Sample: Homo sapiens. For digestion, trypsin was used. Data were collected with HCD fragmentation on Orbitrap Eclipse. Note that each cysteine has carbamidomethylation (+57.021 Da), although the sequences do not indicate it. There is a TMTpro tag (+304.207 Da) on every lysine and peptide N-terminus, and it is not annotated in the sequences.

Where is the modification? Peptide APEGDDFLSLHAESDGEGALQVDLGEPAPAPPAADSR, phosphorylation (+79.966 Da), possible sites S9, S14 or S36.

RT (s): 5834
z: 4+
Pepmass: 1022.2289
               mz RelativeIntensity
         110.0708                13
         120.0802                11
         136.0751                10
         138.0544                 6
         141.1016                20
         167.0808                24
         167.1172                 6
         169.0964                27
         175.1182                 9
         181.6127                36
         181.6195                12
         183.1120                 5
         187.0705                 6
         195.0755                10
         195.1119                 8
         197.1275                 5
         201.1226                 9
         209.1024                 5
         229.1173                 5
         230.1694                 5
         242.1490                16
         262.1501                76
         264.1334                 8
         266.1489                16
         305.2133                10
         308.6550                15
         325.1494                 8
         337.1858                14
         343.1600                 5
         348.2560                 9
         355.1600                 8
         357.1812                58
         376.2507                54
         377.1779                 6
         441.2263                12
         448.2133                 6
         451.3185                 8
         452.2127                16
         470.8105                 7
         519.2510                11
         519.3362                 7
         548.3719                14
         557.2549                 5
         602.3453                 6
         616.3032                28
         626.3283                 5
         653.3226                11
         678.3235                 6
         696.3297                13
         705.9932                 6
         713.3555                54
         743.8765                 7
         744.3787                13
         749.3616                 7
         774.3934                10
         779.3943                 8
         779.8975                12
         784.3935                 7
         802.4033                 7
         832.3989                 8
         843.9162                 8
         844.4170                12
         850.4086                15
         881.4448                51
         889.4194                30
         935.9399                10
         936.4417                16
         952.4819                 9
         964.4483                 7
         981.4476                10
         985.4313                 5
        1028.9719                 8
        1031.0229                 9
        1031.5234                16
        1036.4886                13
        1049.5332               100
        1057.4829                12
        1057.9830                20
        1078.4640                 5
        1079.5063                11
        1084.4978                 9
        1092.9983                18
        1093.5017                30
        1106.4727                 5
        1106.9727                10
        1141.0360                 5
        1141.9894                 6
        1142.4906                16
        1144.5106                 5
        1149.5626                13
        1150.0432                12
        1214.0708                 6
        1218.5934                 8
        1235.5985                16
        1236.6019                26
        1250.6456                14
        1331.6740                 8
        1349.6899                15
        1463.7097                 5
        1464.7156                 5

Putting the modification on S14 matches b13++ at 843.9162, b9+ at 1236.6019 and b10+ at 1349.6899; putting it on S9 does not. Judged by y2+ at 262.1501, y7++ at 357.1812 and y11+ at 1049.5332, the fit is to S14 and not to S36. The modification lies on S14, hence APEGDDFLSLHAES[Phospho]DGEGALQVDLGEPAPAPPAADSR.

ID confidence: 0.99
Fragment ions: 1049.5332 [y11+], 262.1501 [y2+], 357.1812 [y7++], 713.3555 [y7+], 376.2507 [b1+], 881.4448 [y9+], 889.4194 [b6+], 1093.5017 [b19-H3PO4++ 13C], 616.3032 [y6+], 169.0964 [PA internal], 1236.6019 [b9+], 1057.9830 [b18-H3PO4++ 13C], 141.1016 [PA-CO internal], 1092.9983 [b19-H3PO4++], 266.1489 [PAP internal], 1235.5985 [y13+], 1031.5234 [y11-H2O+], 242.1490 [LQ internal], 452.2127 [PPAAD internal], 936.4417 [b15-H3PO4++ 13C], 1142.4906 [b19++ 13C], 308.6550 [y6++], 1349.6899 [b10+], 337.1858 [PAPA internal], 110.0708 [imm. H], 1036.4886 [b7+], 1149.5626 [b8+], 696.3297 [y7-NH3+], 1057.4829 [b18-H3PO4++], 441.2263 [y9++], 844.4170 [b13++ 13C], 779.8975 [b12++ 13C], 519.2510 [y5+], 120.0802 [imm. F], 305.2133 [tag ion], 935.9399 [b15-H3PO4++], 1106.9727 [b18++ 13C], 774.3934 [b5+], 348.2560 [a1+], 201.1226 [LS internal], 175.1182 [y1+], 952.4819 [y10+], 1031.0229 [y21++], 195.1119 [PP internal], 843.9162 [b13++], 779.3943 [b12++], 355.1600 [GEPA internal], 1331.6740 [b10-H2O+], 1218.5934 [b9-H2O+], 1028.9719 [b17-H3PO4++], 784.3935 [y8+], 743.8765 [b11++], 964.4483 [b16-H3PO4++], 602.3453 [b3+], 448.2133 [y4+], 187.0705 [EG internal], 377.1779 [y3+], 1141.9894 [b19++], 167.1172 [PP-CO internal], 183.1120 [LS-H2O internal], 1464.7156 [y15+ 13C], 343.1600 [QVD internal], 1463.7097 [y15+], 209.1024 [HA internal], 1106.4727 [b18++], 229.1173 [DL internal]